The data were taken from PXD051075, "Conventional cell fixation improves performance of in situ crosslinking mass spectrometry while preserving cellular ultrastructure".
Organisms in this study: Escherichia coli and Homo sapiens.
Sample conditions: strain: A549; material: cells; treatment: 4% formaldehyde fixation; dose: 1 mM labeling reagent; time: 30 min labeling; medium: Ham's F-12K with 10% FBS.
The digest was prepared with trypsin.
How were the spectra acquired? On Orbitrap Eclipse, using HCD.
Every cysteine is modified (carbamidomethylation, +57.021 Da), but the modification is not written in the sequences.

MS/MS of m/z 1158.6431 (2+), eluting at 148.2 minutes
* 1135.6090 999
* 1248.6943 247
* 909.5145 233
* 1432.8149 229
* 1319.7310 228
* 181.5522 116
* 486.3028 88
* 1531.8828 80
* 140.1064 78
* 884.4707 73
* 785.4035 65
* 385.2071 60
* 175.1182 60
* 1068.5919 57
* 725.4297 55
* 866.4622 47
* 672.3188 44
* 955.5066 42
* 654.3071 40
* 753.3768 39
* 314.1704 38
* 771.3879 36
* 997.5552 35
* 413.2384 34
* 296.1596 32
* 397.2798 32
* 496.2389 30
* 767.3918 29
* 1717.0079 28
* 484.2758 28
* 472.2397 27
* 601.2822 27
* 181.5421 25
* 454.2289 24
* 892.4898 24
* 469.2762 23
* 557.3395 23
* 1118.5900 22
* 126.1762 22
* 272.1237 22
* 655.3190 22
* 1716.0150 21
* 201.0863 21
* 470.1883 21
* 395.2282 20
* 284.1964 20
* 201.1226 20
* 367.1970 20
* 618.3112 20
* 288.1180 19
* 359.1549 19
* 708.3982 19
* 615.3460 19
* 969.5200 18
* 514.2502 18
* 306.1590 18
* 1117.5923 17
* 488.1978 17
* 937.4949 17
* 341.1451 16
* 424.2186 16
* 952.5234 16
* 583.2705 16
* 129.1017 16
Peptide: LSAEAEK[Propionyl]VLALPEPSPAAPTLR, strong, 90%
Formula: C104H174N26O33
Matched intensity: 83%
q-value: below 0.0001
Source protein: Plectin (PLEC, Q15149)
Residues: 1180-1201
Taxon: Homo sapiens
Residues whose order the peaks leave open: L1-S2, A3-A5, P12-E13, P14-S15, P16-A17, P19-L21
Peak annotations: {"1135.6090": "y11", "1248.6943": "y12", "909.5145": "y9", "1432.8149": "y14", "1319.7310": "y13", "486.3028": "y4", "1531.8828": "y15", "884.4707": "b8", "785.4035": "b7", "385.2071": "int AEK[Propionyl]", "175.1182": "y1", "1068.5919": "b10", "725.4297": "y7", "866.4622": "b8-18", "314.1704": "int EK[Propionyl]", "997.5552": "b9", "413.2384": "int EK[Propionyl]V", "296.1596": "int EK[Propionyl]-18", "397.2798": "int K[Propionyl]VL", "767.3918": "b7-18", "1717.0079": "y16 M+1", "484.2758": "int AEK[Propionyl]V", "472.2397": "b5", "601.2822": "b6", "454.2289": "b5-18", "892.4898": "y9-17", "469.2762": "y4-17", "557.3395": "y5", "1118.5900": "y11-17", "272.1237": "int AEA", "1716.0150": "y16", "201.0863": "int AE", "395.2282": "int EK[Propionyl]V-18", "284.1964": "int K[Propionyl]V", "201.1226": "b2", "367.1970": "int AEK[Propionyl]-18", "288.1180": "int SAE", "359.1549": "int SAEA", "708.3982": "y7-17", "514.2502": "int EAEK[Propionyl]", "1117.5923": "y11-18", "424.2186": "int PSPAA", "583.2705": "b6-18"}